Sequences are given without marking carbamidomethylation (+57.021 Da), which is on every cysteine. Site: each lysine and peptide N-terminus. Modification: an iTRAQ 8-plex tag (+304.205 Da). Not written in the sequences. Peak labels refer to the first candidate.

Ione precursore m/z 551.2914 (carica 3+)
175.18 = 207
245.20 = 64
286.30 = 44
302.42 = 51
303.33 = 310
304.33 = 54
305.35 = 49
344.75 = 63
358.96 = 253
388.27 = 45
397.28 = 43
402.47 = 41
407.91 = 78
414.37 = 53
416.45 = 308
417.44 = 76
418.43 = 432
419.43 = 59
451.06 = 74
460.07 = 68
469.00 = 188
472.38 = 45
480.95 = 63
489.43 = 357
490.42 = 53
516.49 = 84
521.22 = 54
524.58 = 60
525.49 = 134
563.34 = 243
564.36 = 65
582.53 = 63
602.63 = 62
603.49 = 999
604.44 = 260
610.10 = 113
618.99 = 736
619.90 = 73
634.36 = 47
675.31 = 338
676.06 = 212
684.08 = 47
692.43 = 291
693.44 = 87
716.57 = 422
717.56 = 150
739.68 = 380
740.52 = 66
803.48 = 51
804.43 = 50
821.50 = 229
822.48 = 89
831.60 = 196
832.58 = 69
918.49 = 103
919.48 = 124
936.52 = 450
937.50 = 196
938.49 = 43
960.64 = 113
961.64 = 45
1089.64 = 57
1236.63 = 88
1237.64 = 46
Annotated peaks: 603.49 b3, 618.99 b8^2+, 936.52 y7, 418.43 b1, 716.57 b4, 739.68 b10^2+, 489.43 b2, 675.31 b9^2+, 303.33 y2, 416.45 y3 or b5^2+, 692.43 y5, 604.44 b3 isotope, 358.96 b4^2+, 563.34 y4, 821.50 y6, 175.18 y1, 937.50 y7 isotope, 831.60 b5, 469.00 y7^2+, 717.56 b4 isotope, 525.49 y8^2+, 919.48 y7-NH3, 960.64 b6, 610.10 b8-H2O^2+, 918.49 y7-H2O, 822.48 y6 isotope, 1236.63 b8, 693.44 y5 isotope, 516.49 y8-H2O^2+, 832.58 b5 isotope, 564.36 y4 isotope, 582.53 y9^2+, 480.95 b6^2+, 419.43 b1 isotope, 1089.64 b7, 490.42 b2 isotope, 803.48 y6-H2O, 1237.64 b8 isotope, 961.64 b6 isotope, 286.30 y2-NH3
Peptide call: LANIDEEM(ox)LQR
Match confidence: 99%
Mods: oxidation on M8; Error: -1.8 ppm; Explained intensity: 85%; Backbone bonds with an ion: 10 of 10; Observed mass: 1650.852 Da

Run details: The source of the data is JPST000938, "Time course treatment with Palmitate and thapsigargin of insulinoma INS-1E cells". This one is from Rattus rattus. Experimental condition: material: INS-1E insulinoma cells; strain: INS-1E. Enzyme: trypsin. Measured on LTQ Orbitrap Velos (CID). Fragment masses are of low resolution, good to about 0.5 m/z.